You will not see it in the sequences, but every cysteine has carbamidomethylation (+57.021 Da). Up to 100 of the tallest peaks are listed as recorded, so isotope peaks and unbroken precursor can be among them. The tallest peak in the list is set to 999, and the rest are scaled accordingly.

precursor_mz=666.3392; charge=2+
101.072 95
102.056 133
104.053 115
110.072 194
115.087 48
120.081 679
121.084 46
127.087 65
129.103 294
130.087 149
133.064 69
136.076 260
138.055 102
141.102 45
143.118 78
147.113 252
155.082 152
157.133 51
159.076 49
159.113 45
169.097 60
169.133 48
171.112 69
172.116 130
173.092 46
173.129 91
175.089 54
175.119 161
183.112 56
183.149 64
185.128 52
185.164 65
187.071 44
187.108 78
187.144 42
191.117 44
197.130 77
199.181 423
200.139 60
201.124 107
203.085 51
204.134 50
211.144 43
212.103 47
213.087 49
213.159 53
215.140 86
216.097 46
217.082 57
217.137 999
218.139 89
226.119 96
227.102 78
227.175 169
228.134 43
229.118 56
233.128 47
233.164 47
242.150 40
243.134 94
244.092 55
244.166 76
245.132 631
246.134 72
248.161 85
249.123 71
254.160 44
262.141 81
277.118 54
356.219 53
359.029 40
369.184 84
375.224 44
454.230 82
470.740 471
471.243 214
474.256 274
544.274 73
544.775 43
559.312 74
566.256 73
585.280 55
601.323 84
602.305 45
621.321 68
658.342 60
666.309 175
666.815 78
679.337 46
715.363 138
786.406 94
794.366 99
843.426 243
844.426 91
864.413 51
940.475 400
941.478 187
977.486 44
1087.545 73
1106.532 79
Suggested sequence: MIFPGAGGPELDK, almost certain
Modified residues: none | Bond coverage: 10 of 12 | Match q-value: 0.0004
Peak identities: 147.113: y1 +K | 262.141: y2 +D | 375.224: y3 +L | 601.323: y5 +PE | 658.342: y6 +G | 715.363: y7 +G | 786.406: y8 +A | 843.426: y9 +G | 940.475: y10 +P | 470.740: y10++ | 1087.545: y11 +F | 544.274: y11++ | 245.132: b2 +MI | 129.103: y1-H2O | 130.087: y1-NH3 | 217.137: a2 | 127.087: internal PG-CO | 155.082: internal PG | 201.124: internal LD-CO | 212.103: internal GGP | 215.140: internal EL-CO | 226.119: internal PGA | 227.102: internal PE | 229.118: internal LD | 243.134: internal EL | 102.056: E immonium | 104.053: M immonium | 120.081: F immonium | 121.084: F immonium isotope | 218.139: a2 isotope | 246.134: b2 isotope | 471.243: y10++ isotope | 544.775: y11++ isotope | 844.426: y9 isotope | 941.478: y10 isotope

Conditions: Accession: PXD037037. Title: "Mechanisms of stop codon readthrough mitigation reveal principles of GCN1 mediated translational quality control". Organisms in this study: Caenorhabditis elegans and Homo sapiens. The proteins had been digested by trypsin. The measurements used Q Exactive HF as the mass spectrometer and HCD for fragmentation.